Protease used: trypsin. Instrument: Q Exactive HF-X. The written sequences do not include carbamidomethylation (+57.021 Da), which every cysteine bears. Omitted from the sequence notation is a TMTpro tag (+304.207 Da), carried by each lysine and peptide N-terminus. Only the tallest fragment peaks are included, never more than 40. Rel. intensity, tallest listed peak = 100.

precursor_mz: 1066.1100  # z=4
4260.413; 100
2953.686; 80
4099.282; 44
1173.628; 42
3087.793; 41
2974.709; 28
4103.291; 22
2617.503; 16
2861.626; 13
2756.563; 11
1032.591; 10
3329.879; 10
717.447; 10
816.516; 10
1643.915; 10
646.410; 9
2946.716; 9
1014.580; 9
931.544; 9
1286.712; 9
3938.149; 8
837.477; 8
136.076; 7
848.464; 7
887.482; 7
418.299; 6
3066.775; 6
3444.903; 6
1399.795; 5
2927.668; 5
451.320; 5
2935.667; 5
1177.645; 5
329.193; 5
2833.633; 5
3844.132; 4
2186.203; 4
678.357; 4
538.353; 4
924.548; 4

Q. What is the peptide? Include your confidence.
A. {"LLDAVDTYIPVPARDLEKPFLLPVEAVYSVPGR": "near certain"}

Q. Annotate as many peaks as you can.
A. y3 (329.193) | y6 (678.357) | y8 (848.464) | y11 (1173.628) | y12 (1286.712) | y13 (1399.795) | y15 (1643.915) | y24 (2953.686) | y25 (3066.775) | y32 (3844.132) | b1 (418.299) | b3 (646.410) | b4 (717.447) | b5 (816.516) | b6 (931.544) | b7 (1032.591) | b17 (2186.203) | y24-18 (2935.667) | b7-18 (1014.580) | b8-18 (1177.645) | immonium Y (136.076)

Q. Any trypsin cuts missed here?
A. 1, after R14.

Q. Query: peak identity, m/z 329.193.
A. The ion y3 accounts for m/z 329.193: the last 3 residues (PGR), charge 1+.

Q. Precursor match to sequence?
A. We calculate m/z 1066.1088, so the error is +1.2 ppm.

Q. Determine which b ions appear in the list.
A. b1, b3, b4, b5, b6, b7 and b17.